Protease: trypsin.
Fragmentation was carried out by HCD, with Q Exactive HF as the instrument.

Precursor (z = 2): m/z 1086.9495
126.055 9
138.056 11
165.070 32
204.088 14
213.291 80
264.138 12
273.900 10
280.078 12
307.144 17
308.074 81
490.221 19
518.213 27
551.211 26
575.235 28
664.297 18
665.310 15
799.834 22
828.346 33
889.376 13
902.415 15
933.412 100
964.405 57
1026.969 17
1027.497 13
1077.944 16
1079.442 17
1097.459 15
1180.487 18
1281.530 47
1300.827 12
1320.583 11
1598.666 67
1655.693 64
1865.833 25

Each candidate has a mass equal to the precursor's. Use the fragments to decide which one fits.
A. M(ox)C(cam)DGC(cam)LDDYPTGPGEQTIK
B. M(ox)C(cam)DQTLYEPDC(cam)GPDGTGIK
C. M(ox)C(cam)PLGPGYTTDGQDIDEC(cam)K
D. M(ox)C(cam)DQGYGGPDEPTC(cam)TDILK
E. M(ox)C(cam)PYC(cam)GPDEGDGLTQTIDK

Answer: C
The b and y ions that match come to 3 for A, 3 for B, 16 for C, 3 for D and 3 for E.

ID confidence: very strong, 99%
Fragment matches:
307.144 → y2+
551.211 → y4+
664.297 → y5+
964.405 → y8+
1079.442 → y9+
1180.487 → y10+
1281.530 → y11+
1598.666 → y14+
799.834 → y14++
1655.693 → y15+
828.346 → y15++
1865.833 → y17+
933.412 → y17++
308.074 → b2+
518.213 → b4+
575.235 → b5+
889.376 → y7-H2O+
665.310 → b7-CH4SO+
280.078 → a2+
1077.944 → precursor-H2O++